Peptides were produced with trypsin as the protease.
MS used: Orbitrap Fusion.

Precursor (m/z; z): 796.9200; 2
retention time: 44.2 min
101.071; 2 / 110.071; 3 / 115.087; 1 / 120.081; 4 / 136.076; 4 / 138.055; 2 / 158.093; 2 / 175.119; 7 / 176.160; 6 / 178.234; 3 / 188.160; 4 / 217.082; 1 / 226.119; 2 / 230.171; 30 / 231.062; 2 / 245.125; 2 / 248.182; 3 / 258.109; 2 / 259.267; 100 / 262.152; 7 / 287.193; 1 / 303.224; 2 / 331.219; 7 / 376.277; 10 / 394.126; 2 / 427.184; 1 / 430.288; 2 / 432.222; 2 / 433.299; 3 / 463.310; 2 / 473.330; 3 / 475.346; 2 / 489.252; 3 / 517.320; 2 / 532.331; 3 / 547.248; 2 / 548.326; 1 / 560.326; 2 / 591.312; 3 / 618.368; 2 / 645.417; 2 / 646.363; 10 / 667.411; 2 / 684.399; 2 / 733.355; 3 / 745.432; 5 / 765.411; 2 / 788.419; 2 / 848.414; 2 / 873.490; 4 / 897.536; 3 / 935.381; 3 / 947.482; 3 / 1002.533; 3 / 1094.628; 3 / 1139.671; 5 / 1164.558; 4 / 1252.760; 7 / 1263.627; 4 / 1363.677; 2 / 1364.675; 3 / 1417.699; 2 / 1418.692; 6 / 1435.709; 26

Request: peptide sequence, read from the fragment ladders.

Converting the precursor at m/z 796.9200 (2+) to neutral mass gives 1591.825 Da.

Here is the y series, read from the C-terminus and starting from water plus a proton (19.018):
y1 175.119: +156.101 = R
y2 262.152: +87.033 = S
y 591.312: +329.160 = a gap that this step does not resolve
y 848.414: +257.102 = perhaps A + W, or C(+57.02) + P, or E + Q (order unknown)
y 947.482: +99.068 = V
The whole peptide (MH+) lies 645.35 above the last y ion, matching a gap that this step does not resolve

b-ion series, N-terminus onward, starting at 1.007 (a proton):
b1 331.219: +330.212 = T with the terminal +229.16
b2 430.288: +99.069 = V
b3 517.320: +87.032 = S
b4 646.363: +129.043 = E
b5 745.432: +99.069 = V
b6 873.490: +128.058 = Q
b7 1002.533: +129.043 = E

Combined: (tmt)-TVSEVQE{329.160}SR. These steps give only the mass of each gap.

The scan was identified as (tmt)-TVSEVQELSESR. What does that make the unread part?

LSE accounts for the 329.160 gap (calc. 329.159).
Total: 1591.826 Da calculated, 1591.825 Da from the precursor.

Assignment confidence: very high, 99%
Labelled peaks:
y1	175.119
y2	262.152
y5	591.312
y7	848.414
y8	947.482
b1	331.219
b2	430.288
b3	517.320
b4	646.363
b5	745.432
b6	873.490
b7	1002.533
y1-NH3	158.093
y2-NH3	245.125
a1	303.224
a4	618.368
Q immonium	101.071
whole tag	230.171